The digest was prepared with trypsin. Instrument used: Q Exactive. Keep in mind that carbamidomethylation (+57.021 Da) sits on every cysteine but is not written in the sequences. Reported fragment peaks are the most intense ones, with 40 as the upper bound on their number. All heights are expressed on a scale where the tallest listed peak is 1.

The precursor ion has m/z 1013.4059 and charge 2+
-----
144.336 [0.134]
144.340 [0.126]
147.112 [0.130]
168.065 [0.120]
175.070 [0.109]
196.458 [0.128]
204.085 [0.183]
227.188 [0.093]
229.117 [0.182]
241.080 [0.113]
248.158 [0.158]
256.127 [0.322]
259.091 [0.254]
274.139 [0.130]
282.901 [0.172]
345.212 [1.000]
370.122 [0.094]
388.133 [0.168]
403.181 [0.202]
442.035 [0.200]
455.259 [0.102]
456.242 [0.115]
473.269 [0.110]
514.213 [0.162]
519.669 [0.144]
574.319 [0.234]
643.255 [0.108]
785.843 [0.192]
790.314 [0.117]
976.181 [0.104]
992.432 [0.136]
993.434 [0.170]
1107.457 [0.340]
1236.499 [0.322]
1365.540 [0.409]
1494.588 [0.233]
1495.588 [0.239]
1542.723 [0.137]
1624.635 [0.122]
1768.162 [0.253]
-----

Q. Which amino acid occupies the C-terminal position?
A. Lysine, symbol K.

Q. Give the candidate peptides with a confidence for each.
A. {"SSVEEEEEDCEETQPTK": 0.99}

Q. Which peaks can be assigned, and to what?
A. 147.112 (y1), 175.070 (b2), 229.117 (internal VE), 241.080 (internal EE-H2O), 248.158 (y2), 256.127 (b3-H2O), 259.091 (internal EE), 274.139 (b3), 345.212 (y3), 370.122 (internal EEE-H2O), 388.133 (internal EEE), 403.181 (b4), 455.259 (y4-H2O), 456.242 (y4-NH3), 473.269 (y4), 514.213 (b5-H2O), 574.319 (y5), 643.255 (b6-H2O), 790.314 (b7), 992.432 (y8), 1107.457 (y9), 1236.499 (y10), 1365.540 (y11), 1494.588 (y12), 1495.588 (y12 M+1)

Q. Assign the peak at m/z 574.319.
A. The ion y5 accounts for m/z 574.319: the last 5 residues (TQPTK), charge 1+.

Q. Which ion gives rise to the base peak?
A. What appears at m/z 345.212 is y3, namely the last 3 residues (PTK), charge 1+.

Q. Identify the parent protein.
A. Ubiquitin carboxyl-terminal hydrolase 15 (USP15, A0A671TSP2), residues 620 to 636.

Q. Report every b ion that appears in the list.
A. b2, b3, b4 and b7.